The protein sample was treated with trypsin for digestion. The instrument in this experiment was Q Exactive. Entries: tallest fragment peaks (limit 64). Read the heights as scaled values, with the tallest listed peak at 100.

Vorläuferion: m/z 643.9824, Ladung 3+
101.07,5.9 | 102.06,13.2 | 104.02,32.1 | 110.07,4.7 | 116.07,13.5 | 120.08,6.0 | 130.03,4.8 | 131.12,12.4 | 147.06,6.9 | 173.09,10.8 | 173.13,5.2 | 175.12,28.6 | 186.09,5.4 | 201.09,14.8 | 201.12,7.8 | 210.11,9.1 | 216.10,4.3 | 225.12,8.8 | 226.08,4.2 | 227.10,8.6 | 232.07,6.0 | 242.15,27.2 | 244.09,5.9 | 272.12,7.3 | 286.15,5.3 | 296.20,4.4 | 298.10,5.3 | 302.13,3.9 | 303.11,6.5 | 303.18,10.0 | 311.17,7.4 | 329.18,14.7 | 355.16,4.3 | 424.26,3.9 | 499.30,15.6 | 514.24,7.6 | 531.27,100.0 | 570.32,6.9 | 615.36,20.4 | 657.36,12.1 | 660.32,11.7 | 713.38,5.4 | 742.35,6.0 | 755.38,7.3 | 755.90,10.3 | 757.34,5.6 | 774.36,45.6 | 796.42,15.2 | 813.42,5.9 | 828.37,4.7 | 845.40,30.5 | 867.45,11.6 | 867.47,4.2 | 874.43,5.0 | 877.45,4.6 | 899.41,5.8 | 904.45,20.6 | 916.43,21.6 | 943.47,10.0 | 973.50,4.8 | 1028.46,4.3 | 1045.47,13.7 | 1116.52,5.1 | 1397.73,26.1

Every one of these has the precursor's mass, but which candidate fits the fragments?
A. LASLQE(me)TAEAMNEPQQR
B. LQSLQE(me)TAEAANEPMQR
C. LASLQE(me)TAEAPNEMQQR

B, which is LQSLQE(me)TAEAANEPMQR.

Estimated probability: 90%
Peak labels:
175.12 y1
303.18 y2
531.27 y4
660.32 y5
774.36 y6
845.40 y7
916.43 y8
1045.47 y9
1116.52 y10
242.15 b2
329.18 b3
570.32 b5
713.38 b6
286.15 y2-NH3
514.24 y4-NH3
757.34 y6-NH3
828.37 y7-NH3
899.41 y8-NH3
1028.46 y9-NH3
225.12 b2-NH3
311.17 b3-H2O
424.26 b4-H2O
796.42 b7-H2O
867.45 b8-H2O
173.09 int(TA)
173.13 int(SL-CO)
186.09 int(AN)
201.09 int(AE)
201.12 int(SL)
216.10 int(QS)
226.08 int(NE-H2O)
227.10 int(EP)
244.09 int(NE)
272.12 int(QE(me))
302.13 int(TAE)
101.07 Imm-Q
102.06 Imm-E